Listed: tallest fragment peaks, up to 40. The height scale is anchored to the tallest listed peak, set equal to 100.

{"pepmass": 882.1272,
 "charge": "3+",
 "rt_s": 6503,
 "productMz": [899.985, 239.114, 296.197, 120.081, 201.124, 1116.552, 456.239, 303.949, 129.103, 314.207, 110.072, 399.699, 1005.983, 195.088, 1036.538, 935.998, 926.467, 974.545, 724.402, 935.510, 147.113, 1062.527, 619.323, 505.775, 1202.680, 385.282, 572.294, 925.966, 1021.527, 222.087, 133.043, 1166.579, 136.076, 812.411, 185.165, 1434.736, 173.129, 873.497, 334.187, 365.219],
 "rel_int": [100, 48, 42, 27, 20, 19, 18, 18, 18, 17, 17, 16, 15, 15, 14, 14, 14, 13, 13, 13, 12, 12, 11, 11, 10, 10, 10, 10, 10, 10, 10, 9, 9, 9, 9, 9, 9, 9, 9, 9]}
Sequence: LSLVC[Carbamidomethyl]DSAPGPITMDLTGDLEALKK
Estimated confidence: 0.90
Modifications: carbamidomethylation on C5
Share of listed intensity explained: 49%
Cleavages seen: 11 of 24
Protein: Rho GDP-dissociation inhibitor 2 (Arhgdib, Q61599)
Precursor neutral mass: 2643.360 Da
Peak labels:
899.985  y17++
296.197  b3-H2O
201.124  b2
1116.552  y21++
129.103  y1-H2O
314.207  b3
1036.538  y20++
974.545  y9
935.510  y18++
147.113  y1
1202.680  y11
133.043  imm. C(cam)
1434.736  y13
173.129  a2
873.497  y8
365.219  int. PGPI

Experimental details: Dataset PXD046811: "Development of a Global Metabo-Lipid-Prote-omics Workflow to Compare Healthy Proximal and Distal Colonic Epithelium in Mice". The material is from Mus musculus. The digestion used trypsin. Instrument: Q Exactive HF-X; fragmentation: HCD.